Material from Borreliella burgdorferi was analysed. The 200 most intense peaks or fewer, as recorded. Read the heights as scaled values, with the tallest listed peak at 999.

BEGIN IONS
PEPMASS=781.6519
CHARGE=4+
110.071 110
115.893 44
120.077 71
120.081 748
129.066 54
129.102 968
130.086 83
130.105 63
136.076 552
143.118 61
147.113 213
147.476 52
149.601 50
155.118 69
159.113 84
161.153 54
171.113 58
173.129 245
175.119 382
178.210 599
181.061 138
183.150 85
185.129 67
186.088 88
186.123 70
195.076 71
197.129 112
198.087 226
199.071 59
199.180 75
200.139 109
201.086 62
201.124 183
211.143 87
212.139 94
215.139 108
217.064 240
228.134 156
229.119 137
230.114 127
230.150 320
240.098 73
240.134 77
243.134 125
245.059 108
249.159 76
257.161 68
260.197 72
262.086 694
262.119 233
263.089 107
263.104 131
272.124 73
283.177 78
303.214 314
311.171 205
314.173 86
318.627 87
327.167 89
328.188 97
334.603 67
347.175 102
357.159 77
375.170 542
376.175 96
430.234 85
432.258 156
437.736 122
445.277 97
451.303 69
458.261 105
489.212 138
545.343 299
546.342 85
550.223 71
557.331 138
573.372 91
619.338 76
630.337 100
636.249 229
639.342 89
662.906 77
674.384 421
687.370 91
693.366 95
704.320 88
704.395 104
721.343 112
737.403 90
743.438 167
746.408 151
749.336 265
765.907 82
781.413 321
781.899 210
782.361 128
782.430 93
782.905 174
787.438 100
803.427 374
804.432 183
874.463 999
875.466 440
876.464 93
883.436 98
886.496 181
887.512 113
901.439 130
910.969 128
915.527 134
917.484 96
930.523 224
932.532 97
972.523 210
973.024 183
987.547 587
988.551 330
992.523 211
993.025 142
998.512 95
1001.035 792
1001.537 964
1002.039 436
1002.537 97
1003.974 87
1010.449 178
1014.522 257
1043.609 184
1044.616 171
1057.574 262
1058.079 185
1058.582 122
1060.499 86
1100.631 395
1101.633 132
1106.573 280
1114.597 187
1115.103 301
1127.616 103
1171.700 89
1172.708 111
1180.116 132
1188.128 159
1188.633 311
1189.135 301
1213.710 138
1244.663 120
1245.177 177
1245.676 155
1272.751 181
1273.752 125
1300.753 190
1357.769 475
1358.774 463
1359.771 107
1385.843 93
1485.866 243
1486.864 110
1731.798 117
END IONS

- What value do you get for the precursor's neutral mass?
  3122.578 Da, obtained as 4 × (m/z − 1.00728).

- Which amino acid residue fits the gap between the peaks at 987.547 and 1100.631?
  The two peaks differ by 113.084; this matches leucine or isoleucine (L/I), residue mass 113.084.

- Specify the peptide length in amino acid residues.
  The peptide has 28 residues.

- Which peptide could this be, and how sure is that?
  M[+15.9949]NINM[+15.9949]IFNIGGDGTQKGSLLIAEEIEKR
Conf.: 99%
Alternatives: nothing close

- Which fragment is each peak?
  120.08 immonium F, 143.12 int. IG-CO, 171.11 int. IG, 173.13 int. SL-CO, 175.12 y1, 185.13 int. IA, 186.12 int. KG, 198.09 b2-CH4SO, 200.14 int. NI-CO, 201.09 int. AE, 201.12 int. SL, 215.14 int. EI-CO, 228.13 int. NI, 230.11 int. TQ, 243.13 int. EI, 245.06 b2-NH3, 257.16 int. QK, 262.09 b2, 262.12 int. FN, 263.09 b2 13C, 303.21 y2, 311.17 b3-CH4SO, 314.17 int. IAE, 347.18 a3, 357.16 b3-H2O, 375.17 b3, 376.18 b3 13C, 432.26 y3, 437.74 y7^2, 489.21 b4, 545.34 y4, 546.34 y4 13C, 636.25 b5, 674.38 y5, 721.34 a6, 743.44 y13^2, 749.34 b6, 803.43 y6, 804.43 y6 13C, 874.46 y7, 875.47 y7 13C, 876.46 y7 13C2, 886.50 y16^2, 972.52 y18^2, 973.02 y18^2 13C, 987.55 y8, 988.55 y8 13C, 992.52 y19-NH3^2, 993.03 y19-NH3^2 13C, 1001.04 y19^2, 1001.54 y19^2 13C, 1002.04 y19^2 13C2, 1002.54 y19^2 13C3, 1003.97 b19-NH3^2, 1010.45 b8, 1057.57 y20^2, 1058.08 y20^2 13C, 1058.58 y20^2 13C2, 1100.63 y9, 1101.63 y9 13C, 1114.60 y21^2, 1115.10 y21^2 13C, 1188.13 y22^2, 1188.63 y22^2 13C, 1189.14 y22^2 13C2, 1213.71 y10, 1300.75 y11, 1357.77 y12, 1358.77 y12 13C, 1359.77 y12 13C2, 1485.87 y13, 1486.86 y13 13C

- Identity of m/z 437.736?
  m/z 437.736 corresponds to y7^2, i.e. the last 7 residues (AEEIEKR), charge 2+.